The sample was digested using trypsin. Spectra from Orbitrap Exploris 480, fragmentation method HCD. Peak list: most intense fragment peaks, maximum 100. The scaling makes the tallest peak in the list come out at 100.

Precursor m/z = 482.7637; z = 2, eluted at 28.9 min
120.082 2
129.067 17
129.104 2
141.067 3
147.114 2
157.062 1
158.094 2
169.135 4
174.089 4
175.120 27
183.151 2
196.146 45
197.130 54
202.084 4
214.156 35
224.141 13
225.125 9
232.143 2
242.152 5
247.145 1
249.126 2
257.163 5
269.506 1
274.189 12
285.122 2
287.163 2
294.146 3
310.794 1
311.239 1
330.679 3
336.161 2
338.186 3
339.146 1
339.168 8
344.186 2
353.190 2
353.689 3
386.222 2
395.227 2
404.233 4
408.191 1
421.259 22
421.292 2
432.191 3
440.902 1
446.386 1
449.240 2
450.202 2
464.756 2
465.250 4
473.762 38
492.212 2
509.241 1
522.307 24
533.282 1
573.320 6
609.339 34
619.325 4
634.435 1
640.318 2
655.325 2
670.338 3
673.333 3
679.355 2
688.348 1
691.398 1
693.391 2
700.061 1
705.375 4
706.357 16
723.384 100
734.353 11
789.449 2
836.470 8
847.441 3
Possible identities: {"QINSTFVR": "99%"}
Modifications: none
Formula: C42H69N13O13
Precursor mass error: -1.0 ppm
Measured neutral mass: 963.513 Da
Annotation:
120.082 → immonium F
158.094 → y1-NH3
174.089 → internal-NS-CO
175.120 → y1
202.084 → internal-NS
214.156 → a2
224.141 → b2-H2O
225.125 → b2-NH3
242.152 → b2
247.145 → internal-FV
249.126 → internal-TF
257.163 → y2-NH3
274.189 → y2
336.161 → internal-STF
338.186 → b3-H2O
339.168 → b3-NH3
353.190 → y6-H2O²⁺
404.233 → y3-NH3
421.259 → y3
450.202 → internal-NSTF
473.762 → p-H2O²⁺
522.307 → y4
609.339 → y5
673.333 → b6-H2O
705.375 → y6-H2O
706.357 → y6-NH3
723.384 → y6
836.470 → y7